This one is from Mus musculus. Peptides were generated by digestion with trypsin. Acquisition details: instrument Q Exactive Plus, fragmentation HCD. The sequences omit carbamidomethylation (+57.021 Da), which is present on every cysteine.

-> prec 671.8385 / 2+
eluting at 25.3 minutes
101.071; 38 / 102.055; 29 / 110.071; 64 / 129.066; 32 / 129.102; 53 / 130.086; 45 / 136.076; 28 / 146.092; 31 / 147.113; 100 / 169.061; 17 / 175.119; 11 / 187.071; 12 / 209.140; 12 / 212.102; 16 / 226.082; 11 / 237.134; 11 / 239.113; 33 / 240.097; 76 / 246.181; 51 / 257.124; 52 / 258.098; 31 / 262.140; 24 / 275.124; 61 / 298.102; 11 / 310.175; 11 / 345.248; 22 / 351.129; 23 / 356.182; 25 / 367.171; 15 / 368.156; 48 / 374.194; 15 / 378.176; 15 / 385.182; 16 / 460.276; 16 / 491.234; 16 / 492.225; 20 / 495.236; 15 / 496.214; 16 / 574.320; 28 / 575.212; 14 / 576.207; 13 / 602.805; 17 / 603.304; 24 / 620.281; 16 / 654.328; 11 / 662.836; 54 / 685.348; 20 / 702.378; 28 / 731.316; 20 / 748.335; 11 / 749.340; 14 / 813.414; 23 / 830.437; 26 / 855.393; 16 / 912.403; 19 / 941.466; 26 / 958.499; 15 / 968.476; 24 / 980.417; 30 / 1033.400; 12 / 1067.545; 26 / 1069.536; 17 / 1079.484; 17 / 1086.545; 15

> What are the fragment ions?
y1 147.113
y2 246.181
y3 345.248
y4 460.276
y5 574.320
y6 702.378
y7 830.437
y8 958.499
y9 1086.545
b2 257.124
b3 385.182
y1-H2O 129.102
y1-NH3 130.086
y6-NH3 685.348
y7-NH3 813.414
y8-NH3 941.466
y9-NH3 1069.536
b2-H2O 239.113
b2-NH3 240.097
b3-H2O 367.171
b3-NH3 368.156
b4-H2O 495.236
b4-NH3 496.214
b8-H2O 980.417
b9-H2O 1079.484
a1 101.071
p-H2O^2+ 662.836

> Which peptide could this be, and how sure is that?
QQQQQQNDVVK
Confidence in the match: 0.99
Probably mixed in: HHVLHDQNVDK/2 at m/z 671.33, with y2 262.140, b2 275.124, b3 374.194, y7 855.393, y8 968.476, y9 1067.545